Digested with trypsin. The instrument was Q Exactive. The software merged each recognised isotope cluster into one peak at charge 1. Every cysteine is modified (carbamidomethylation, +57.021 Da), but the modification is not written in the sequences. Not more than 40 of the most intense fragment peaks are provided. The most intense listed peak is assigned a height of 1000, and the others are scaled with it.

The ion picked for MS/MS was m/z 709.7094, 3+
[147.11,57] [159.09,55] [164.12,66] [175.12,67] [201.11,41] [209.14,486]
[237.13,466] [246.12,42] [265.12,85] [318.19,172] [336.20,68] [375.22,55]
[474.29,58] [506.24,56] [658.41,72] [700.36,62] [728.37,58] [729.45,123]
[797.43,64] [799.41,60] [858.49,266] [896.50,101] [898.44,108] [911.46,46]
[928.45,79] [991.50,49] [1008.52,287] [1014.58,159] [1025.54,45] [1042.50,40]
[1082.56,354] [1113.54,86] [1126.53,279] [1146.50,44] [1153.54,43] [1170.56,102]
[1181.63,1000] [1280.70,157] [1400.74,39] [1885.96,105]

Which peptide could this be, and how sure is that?
KPCQTIAENAGVEAALVVEK
Posterior probability: 0.99

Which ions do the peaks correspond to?
147.11  y1
375.22  y3
474.29  y4
658.41  y6
729.45  y7
858.49  y8
1014.58  y10
728.37  b6
799.41  b7
928.45  b8
1042.50  b9
1113.54  b10
1170.56  b11
991.50  y19-NH3 2+
1153.54  b11-NH3

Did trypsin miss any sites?
Zero missed sites.

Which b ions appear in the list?
b6, b7, b8, b9, b10 and b11.